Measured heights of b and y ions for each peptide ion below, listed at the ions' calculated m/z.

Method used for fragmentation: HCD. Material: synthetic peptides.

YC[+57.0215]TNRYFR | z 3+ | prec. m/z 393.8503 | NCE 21
175.119 <1> [y(1)] 324.101 <5> [b(2)]
378.201 <3> [y(5)^2] 428.725 <63> [y(6)^2]
485.251 <1> [y(3)] 508.740 <100> [y(7)^2]

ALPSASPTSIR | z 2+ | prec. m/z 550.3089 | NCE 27
185.128 <3> [b(2)] 458.248 <100> [y(9)^2]
573.336 <6> [y(5)] 660.367 <5> [y(6)]
731.405 <6> [y(7)] 818.437 <6> [y(8)]
915.489 <10> [y(9)]

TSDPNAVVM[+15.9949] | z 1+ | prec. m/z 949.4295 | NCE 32
166.053 <32> [y(1)] 189.087 <1> [b(2)]
265.122 <54> [y(2)] 304.114 <15> [b(3)]
364.190 <11> [y(3)] 401.167 <3> [b(4)]
435.227 <7> [y(4)] 515.210 <11> [b(5)]
586.247 <100> [b(6)] 646.323 <23> [y(6)]
685.315 <66> [b(7)] 784.384 <11> [b(8)]

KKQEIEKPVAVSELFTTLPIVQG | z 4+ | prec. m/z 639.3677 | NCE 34
129.102 <43> [b(2)^2] 204.098 <78> [y(2)]
257.197 <8> [b(2)] 303.166 <40> [y(3)]
385.256 <5> [b(3)] 416.250 <1> [y(4)]
417.587 <2> [b(11)^3] 442.764 <5> [b(7)^2]
446.598 <3> [b(12)^3] 489.612 <8> [b(13)^3]
491.290 <2> [b(8)^2] 513.303 <67> [y(5)]
514.298 <20> [b(4)] 527.307 <12> [b(14)^3]
540.824 <8> [b(9)^2] 576.343 <19> [b(10)^2]
610.012 <6> [b(16)^3] 625.877 <28> [b(11)^2]
626.387 <29> [y(6)] 627.382 <15> [b(5)]
669.393 <32> [b(12)^2] 713.740 <2> [b(19)^3]
733.914 <100> [b(13)^2] 756.425 <10> [b(6)]
790.456 <83> [b(14)^2] 828.483 <2> [y(8)]
863.991 <30> [b(15)^2] 884.520 <9> [b(7)]
914.514 <7> [b(16)^2] 965.038 <12> [b(17)^2]
1021.580 <11> [b(18)^2] 1080.641 <3> [b(9)]
1126.649 <2> [b(20)^2] 1250.747 <2> [b(11)]

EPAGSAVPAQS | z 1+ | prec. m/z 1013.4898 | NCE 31
227.103 <4> [b(2)] 234.108 <28> [y(2)]
305.146 <7> [y(3)] 402.198 <100> [y(4)]
442.193 <7> [b(5)] 501.267 <12> [y(5)]
513.230 <45> [b(6)] 612.299 <57> [b(7)]

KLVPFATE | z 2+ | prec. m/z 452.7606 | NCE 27
148.060 <94> [y(1)] 242.186 <11> [b(2)]
249.108 <95> [y(2)] 320.145 <3> [y(3)]
341.255 <87> [b(3)] 379.234 <7> [b(7)^2]
438.307 <9> [b(4)] 467.214 <3> [y(4)]
564.266 <77> [y(5)] 585.376 <45> [b(5)]
656.413 <100> [b(6)] 663.335 <8> [y(6)]
757.461 <38> [b(7)]

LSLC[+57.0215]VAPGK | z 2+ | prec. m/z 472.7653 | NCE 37
147.113 <8> [y(1)] 201.123 <14> [b(2)]
204.134 <14> [y(2)] 301.187 <100> [y(3)]
316.165 <2> [y(6)^2] 372.224 <28> [y(4)]
471.293 <8> [y(5)] 631.323 <16> [y(6)]
744.407 <6> [y(7)] 831.439 <7> [y(8)]

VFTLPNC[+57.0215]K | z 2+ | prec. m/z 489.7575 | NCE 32
147.113 <5> [y(1)] 247.144 <19> [b(2)]
259.623 <2> [y(4)^2] 307.143 <15> [y(2)]
348.192 <8> [b(3)] 421.186 <5> [y(3)]
518.239 <100> [y(4)] 631.323 <12> [y(5)]
732.371 <32> [y(6)] 879.439 <8> [y(7)]

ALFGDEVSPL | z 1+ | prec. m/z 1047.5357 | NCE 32
185.128 <26> [b(2)] 229.155 <100> [y(2)]
316.187 <40> [y(3)] 332.197 <14> [b(3)]
389.218 <15> [b(4)] 504.245 <44> [b(5)]
633.288 <64> [b(6)] 732.356 <45> [b(7)]
819.388 <20> [b(8)]

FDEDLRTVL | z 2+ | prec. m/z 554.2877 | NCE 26
132.102 <20> [y(1)] 231.170 <5> [y(2)]
263.103 <67> [b(2)] 388.682 <3> [b(6)^2]
392.145 <10> [b(3)] 423.240 <2> [y(7)^2]
439.206 <23> [b(7)^2] 488.319 <19> [y(4)]
488.740 <12> [b(8)^2] 507.172 <10> [b(4)]
601.403 <36> [y(5)] 620.256 <2> [b(5)]
716.430 <44> [y(6)] 776.357 <13> [b(6)]
845.473 <100> [y(7)] 877.405 <29> [b(7)]
960.500 <68> [y(8)] 976.473 <27> [b(8)]

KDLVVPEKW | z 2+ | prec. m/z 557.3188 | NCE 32
205.097 <19> [y(1)] 244.129 <25> [b(2)]
333.192 <42> [y(2)] 357.213 <15> [b(3)]
455.274 <2> [b(8)^2] 456.282 <30> [b(4)]
462.235 <5> [y(3)] 555.350 <64> [b(5)]
559.287 <100> [y(4)] 652.403 <3> [b(6)]
658.356 <30> [y(5)] 757.424 <7> [y(6)]
781.445 <21> [b(7)] 870.508 <9> [y(7)]
909.540 <7> [b(8)] 985.535 <12> [y(8)]

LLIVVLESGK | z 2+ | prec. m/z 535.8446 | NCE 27
204.134 <2> [y(2)] 227.175 <72> [b(2)]
291.166 <8> [y(3)] 340.259 <21> [b(3)]
420.209 <8> [y(4)] 422.761 <9> [y(8)^2]
439.328 <7> [b(4)] 533.293 <20> [y(5)]
538.396 <3> [b(5)] 632.361 <54> [y(6)]
731.430 <75> [y(7)] 844.514 <100> [y(8)]
957.598 <10> [y(9)]

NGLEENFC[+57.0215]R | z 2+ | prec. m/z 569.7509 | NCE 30
172.072 <23> [b(2)] 175.119 <9> [y(1)]
285.156 <28> [b(3)] 335.150 <8> [y(2)]
482.218 <11> [y(3)] 596.261 <24> [y(4)]
725.304 <41> [y(5)] 854.346 <100> [y(6)]
967.430 <12> [y(7)] 1024.452 <8> [y(8)]